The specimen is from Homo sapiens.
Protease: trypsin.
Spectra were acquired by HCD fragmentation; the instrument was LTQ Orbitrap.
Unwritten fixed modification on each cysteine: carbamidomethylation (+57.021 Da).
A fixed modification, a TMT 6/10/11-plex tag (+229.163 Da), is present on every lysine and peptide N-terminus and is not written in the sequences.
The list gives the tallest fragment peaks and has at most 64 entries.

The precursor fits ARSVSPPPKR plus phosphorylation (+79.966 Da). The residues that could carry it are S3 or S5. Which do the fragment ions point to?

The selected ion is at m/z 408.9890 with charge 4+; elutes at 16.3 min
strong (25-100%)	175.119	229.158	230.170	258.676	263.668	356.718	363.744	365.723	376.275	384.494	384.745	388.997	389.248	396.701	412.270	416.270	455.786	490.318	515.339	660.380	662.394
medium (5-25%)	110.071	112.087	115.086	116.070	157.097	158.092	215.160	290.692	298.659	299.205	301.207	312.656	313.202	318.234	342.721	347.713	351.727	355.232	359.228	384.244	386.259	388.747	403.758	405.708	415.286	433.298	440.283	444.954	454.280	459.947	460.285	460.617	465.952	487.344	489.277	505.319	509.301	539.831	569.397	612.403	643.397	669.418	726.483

The residue carrying it is S3: ARS(+79.97)VSPPPKR. Ion(s) b3^2 at 312.656, y6^2 at 455.786 and y7^2 at 505.319: match for S3, no match for S5.

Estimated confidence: 0.98
Ion assignments:
- 175.119: y1
- 726.483: y4
- 363.744: y4^2
- 412.270: y5^2
- 455.786: y6^2
- 505.319: y7^2
- 301.207: b1
- 229.158: b2^2
- 312.656: b3^2
- 405.708: b5^2
- 158.092: y1-NH3
- 612.403: y3-NH3
- 355.232: y4-NH3^2
- 403.758: y5-NH3^2
- 539.831: y8-H3PO4^2
- 440.283: b2-NH3
- 263.668: b3-H3PO4^2
- 313.202: b4-H3PO4^2
- 356.718: b5-H3PO4^2
- 396.701: b5-H2O^2
- 384.494: prec-H3PO4^4
- 112.087: R-NH3 immonium
- 230.170: tag ion
- 384.745: prec-H3PO4^4 M+1